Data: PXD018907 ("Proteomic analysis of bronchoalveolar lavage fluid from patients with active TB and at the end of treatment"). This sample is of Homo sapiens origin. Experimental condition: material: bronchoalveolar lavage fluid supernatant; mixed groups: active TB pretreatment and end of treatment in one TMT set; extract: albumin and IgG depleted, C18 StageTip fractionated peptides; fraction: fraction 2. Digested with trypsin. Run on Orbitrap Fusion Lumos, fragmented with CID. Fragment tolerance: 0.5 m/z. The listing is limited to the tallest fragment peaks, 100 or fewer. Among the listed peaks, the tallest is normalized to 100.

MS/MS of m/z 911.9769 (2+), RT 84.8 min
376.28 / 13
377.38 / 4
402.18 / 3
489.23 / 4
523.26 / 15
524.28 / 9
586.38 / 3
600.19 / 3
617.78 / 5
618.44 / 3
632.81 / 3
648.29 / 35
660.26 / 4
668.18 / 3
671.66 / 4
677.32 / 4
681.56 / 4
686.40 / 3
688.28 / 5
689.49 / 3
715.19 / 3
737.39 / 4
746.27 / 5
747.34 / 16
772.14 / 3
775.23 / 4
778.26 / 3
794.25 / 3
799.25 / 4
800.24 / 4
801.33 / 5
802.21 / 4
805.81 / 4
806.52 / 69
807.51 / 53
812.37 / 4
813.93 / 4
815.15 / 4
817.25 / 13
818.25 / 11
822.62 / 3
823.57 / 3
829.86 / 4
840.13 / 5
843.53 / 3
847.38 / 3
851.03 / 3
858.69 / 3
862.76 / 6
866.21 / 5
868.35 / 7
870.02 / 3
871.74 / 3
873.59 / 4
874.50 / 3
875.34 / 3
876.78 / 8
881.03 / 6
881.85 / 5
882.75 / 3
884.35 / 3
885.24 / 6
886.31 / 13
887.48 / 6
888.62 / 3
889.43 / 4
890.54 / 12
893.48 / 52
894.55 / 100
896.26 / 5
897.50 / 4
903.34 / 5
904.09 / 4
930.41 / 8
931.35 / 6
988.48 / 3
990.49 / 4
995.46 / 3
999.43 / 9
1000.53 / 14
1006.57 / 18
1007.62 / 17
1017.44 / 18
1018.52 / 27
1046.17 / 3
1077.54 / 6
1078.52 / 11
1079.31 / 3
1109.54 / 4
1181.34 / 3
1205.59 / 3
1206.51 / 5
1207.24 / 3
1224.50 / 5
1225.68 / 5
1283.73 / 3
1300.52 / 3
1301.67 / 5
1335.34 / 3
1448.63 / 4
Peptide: LEDMEQALSPSVFK(tmt)
Estimated probability: 99%
Alternative assignments: none
Modifications: a TMT 6/10/11-plex tag on K14 | Bond coverage: 8 of 13 | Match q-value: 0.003 | Observed mass: 1821.939 Da
Marked peaks: {"376.28": "y_1", "523.26": "y_2", "806.52": "y_5", "893.48": "y_6", "1006.57": "y_7", "1077.54": "y_8", "1205.59": "y_9", "489.23": "b_4", "746.27": "b_6", "817.25": "b_7", "930.41": "b_8", "1017.44": "b_9", "1300.52": "b_12", "600.19": "b_5-H2O", "799.25": "b_7-H2O", "999.43": "b_9-H2O", "1000.53": "b_9-NH3", "377.38": "y_1 13C", "931.35": "b_8 13C"}